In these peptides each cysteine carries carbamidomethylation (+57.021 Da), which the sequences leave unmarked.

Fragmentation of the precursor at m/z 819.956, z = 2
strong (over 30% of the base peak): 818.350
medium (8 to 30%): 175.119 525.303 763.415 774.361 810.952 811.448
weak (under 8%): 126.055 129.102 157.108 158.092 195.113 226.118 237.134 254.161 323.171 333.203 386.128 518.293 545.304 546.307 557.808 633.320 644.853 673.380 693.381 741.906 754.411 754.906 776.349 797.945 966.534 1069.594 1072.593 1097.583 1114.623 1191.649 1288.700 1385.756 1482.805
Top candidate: RPPPPQPSTRPPQAL
Chance of being right: 0.99
Modifications: none
Calculated monoisotopic mass: 1637.9002 Da
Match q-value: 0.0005
From protein: Acrosin (JEQ12_015287, A0A836D4Z8)
Position in protein: 354-368
Species: Ovis aries
Observed mass: 1637.897 Da
Termini: one end was not made by the enzyme
Labelled peaks:
| m/z | ion |
|---|---|
| 237.13 | b2-NH3 |
| 254.16 | b2 |
| 323.17 | PPQ internal |
| 333.20 | b3-H2O |
| 525.30 | y5 |
| 557.81 | b10^2 |
| 644.85 | y12^2 |
| 673.38 | b6 |
| 693.38 | y13^2 |
| 741.91 | y14^2 |
| 754.41 | b14^2 |
| 754.91 | b14^2+i |
| 810.95 | precursor-H2O^2 |
| 811.45 | precursor-NH3^2 |
| 966.53 | y9 |
| 1097.58 | b10-NH3 |
| 1191.65 | y11 |
| 1288.70 | y12 |
| 1385.76 | y13 |
| 1482.81 | y14 |

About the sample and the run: Biological source: Ovis aries. Experimental condition: strain: hair sheep. The proteins were cleaved with trypsin. Acquisition instrument: Q Exactive Plus.